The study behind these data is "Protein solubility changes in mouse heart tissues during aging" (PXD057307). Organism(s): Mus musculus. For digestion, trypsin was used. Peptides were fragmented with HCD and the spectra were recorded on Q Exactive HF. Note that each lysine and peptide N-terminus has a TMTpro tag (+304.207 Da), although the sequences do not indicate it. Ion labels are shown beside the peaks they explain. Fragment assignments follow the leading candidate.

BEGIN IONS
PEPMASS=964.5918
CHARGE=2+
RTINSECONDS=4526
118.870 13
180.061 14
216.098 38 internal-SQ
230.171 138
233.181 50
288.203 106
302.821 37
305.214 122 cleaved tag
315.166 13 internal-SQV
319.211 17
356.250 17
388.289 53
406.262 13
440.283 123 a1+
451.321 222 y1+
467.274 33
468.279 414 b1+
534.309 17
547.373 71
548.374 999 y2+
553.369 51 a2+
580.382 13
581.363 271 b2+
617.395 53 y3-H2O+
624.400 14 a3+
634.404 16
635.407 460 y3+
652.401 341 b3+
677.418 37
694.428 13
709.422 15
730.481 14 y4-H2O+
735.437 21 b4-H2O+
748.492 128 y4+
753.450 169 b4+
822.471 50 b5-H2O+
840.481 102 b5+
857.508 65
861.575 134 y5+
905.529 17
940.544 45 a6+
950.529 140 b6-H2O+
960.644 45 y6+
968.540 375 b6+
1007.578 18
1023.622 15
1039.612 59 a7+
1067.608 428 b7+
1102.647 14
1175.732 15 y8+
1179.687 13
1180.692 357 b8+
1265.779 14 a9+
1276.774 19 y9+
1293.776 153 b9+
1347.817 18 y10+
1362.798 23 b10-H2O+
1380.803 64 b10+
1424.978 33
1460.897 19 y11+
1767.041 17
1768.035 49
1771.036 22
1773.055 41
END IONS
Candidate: YLATSQVLLSPK
Confidence in the match: 99%
Elemental formula: C77[13C]14H152N16[15N]4O24
Theoretical neutral mass: 1927.1639 Da
Error: +2.6 ppm
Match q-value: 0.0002
Species: Mus musculus
Residues whose order the peaks leave open: none